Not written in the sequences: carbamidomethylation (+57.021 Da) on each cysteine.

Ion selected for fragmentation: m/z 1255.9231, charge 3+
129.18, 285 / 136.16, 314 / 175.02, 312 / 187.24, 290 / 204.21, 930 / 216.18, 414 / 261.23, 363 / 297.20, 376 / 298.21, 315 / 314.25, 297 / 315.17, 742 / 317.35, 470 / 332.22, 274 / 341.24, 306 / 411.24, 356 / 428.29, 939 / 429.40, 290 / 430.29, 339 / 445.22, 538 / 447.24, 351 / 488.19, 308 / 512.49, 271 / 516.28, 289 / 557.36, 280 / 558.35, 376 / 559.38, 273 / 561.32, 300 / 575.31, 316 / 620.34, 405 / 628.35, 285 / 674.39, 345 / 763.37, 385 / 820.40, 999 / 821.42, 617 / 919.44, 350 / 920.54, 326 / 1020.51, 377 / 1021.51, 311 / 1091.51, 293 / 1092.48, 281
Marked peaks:
  204.21 y2 +GK
  317.35 y3 +I
  445.22 y4 +Q
  516.28 y5 +A
  763.37 y7 +SC
  820.40 y8 +G
  919.44 y9 +V
  1020.51 y10 +T
  1091.51 y11 +A
  216.18 b2 +NT
  315.17 b3 +V
  428.29 b4 +L
  575.31 b5 +M[Oxidation]
  129.18 y1-H2O
  297.20 b3-H2O
  557.36 b5-H2O
  136.16 immonium Y
  429.40 b4 M+1
  821.42 y8 M+1
Match: NTVLM[Oxidation]PSYVNIGAYVDEGSM[Oxidation]VDTWATVGSCAQIGK (fairly confident)
PTMs: oxidation on M5 and oxidation on M20
Theoretical neutral mass: 3764.7372 Da
Precursor error: +2.7 ppm
Bonds covered: 13 of 34

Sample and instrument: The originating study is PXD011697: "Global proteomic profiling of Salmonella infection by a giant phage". Conditions of this sample: organism: Salmonella enterica serovar Typhimurium; material: cells; medium: M9CA medium with glucose. Protein digestion was performed with trypsin. Acquisition instrument: Orbitrap Fusion Lumos. Expect fragment mass errors of up to 0.5 m/z.